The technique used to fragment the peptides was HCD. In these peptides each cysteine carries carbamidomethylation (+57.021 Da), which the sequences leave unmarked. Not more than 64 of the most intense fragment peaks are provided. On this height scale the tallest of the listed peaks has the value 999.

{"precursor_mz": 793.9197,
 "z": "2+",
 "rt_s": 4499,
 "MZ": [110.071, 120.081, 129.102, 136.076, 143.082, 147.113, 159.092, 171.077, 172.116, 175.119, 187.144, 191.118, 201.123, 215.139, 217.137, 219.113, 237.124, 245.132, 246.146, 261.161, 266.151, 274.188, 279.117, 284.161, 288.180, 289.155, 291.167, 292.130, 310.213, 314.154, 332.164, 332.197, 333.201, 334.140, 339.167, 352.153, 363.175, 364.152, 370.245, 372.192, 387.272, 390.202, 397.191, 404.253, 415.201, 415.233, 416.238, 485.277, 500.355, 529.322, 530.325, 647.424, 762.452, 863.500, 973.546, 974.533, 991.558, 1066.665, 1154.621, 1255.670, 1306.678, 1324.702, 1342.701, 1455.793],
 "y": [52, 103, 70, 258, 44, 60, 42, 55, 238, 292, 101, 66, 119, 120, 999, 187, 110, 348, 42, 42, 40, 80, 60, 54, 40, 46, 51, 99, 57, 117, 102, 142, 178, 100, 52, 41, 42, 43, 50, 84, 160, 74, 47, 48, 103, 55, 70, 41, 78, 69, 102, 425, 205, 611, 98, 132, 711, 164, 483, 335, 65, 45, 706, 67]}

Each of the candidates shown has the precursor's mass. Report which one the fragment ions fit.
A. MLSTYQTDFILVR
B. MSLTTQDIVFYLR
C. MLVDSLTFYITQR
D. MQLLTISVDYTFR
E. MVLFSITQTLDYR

A

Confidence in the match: 99%
Marked peaks:
- y1, 175.119
- y2, 274.188
- y3, 387.272
- y4, 500.355
- y5, 647.424
- y6, 762.452
- y7, 863.500
- y8, 991.558
- y9, 1154.621
- y10, 1255.670
- y11, 1342.701
- y12, 1455.793
- b2, 245.132
- b3, 332.164
- y3-NH3, 370.245
- y8-H2O, 973.546
- y8-NH3, 974.533
- y11-H2O, 1324.702
- b3-H2O, 314.154
- b4-H2O, 415.201
- a2, 217.137
- internal-LS, 201.123
- internal-FI, 261.161
- internal-YQ, 292.130
- internal-STY-H2O, 334.140
- internal-STY, 352.153
- internal-TDF, 364.152
- Imm-F, 120.081
- Imm-Y, 136.076